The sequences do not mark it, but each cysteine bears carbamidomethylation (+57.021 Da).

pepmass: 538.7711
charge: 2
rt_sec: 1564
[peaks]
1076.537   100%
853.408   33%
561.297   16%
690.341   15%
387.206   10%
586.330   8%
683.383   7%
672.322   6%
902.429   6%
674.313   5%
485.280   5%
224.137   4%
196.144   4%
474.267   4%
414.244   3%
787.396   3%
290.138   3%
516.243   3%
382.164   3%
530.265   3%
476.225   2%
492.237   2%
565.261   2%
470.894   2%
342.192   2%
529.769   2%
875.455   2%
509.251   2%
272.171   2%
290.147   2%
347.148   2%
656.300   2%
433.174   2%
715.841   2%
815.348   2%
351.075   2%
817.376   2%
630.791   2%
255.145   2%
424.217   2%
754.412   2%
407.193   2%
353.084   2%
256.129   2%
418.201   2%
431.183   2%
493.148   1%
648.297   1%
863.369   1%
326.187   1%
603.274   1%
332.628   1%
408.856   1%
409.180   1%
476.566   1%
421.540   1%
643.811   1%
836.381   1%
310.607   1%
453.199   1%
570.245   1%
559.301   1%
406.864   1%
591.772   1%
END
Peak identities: none
Peptide candidates: no peptide assigned
Neutral mass: 1075.528 Da

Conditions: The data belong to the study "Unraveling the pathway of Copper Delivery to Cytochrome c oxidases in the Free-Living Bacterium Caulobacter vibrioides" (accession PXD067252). Organism: Caulobacter vibrioides NA1000. Experimental condition: strain: NA1000; material: whole cells. Digestion: trypsin. Instrument for these spectra: timsTOF Pro.